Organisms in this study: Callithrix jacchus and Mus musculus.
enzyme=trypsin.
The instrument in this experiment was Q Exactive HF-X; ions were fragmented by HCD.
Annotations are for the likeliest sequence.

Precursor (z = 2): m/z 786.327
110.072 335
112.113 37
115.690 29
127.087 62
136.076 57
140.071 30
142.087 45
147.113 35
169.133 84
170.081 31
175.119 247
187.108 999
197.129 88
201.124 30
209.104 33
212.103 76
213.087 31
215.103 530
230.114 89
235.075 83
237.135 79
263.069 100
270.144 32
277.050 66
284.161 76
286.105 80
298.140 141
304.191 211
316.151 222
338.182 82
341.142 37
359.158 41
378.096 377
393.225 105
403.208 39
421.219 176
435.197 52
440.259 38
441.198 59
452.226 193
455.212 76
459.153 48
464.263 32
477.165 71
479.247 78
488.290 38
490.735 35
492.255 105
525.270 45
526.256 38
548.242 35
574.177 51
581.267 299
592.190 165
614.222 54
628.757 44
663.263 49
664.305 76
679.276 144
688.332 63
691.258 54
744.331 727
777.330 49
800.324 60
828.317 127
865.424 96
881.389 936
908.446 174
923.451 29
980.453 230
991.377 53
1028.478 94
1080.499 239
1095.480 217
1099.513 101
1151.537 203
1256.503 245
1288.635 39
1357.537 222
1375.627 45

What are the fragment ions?
175.12 is y(1) +R | 338.18 is y(2) +Y | 452.23 is y(3) +N | 581.27 is y(4) +E | 744.33 is y(5) +Y | 881.39 is y(6) +H | 441.20 is y(6)++ | 980.45 is y(7) +V | 490.74 is y(7)++ | 1095.48 is y(8) +D | 548.24 is y(8)++ | 1256.50 is y(9) +C[Carboxymethyl] | 628.76 is y(9)++ | 1357.54 is y(10) +T | 679.28 is y(10)++ | 215.10 is b(2) +DV | 316.15 is b(3) +T | 477.17 is b(4) +C[Carboxymethyl] | 592.19 is b(5) +D | 691.26 is b(6) +V | 828.32 is b(7) +H | 991.38 is b(8) +Y | 435.20 is y(3)-NH3 | 298.14 is b(3)-H2O | 459.15 is b(4)-H2O | 574.18 is b(5)-H2O | 187.11 is a(2) | 663.26 is a(6) | 800.32 is a(7) | 777.33 is precursor-H2O++ | 201.12 is internal VT | 235.08 is internal TC[Carboxymethyl]-CO | 237.14 is internal VH | 263.07 is internal TC[Carboxymethyl] | 277.05 is internal C[Carboxymethyl]D | 378.10 is internal TC[Carboxymethyl]D | 110.07 is Imm-H | 136.08 is Imm-Y

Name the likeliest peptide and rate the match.
DVTC[Carboxymethyl]DVHYENYR
Confidence: 0.99

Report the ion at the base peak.
The peak at m/z 187.108 is the ion a(2), which here means the first 2 residues (DV), charge 1+, minus CO.

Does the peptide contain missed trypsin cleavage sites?
None.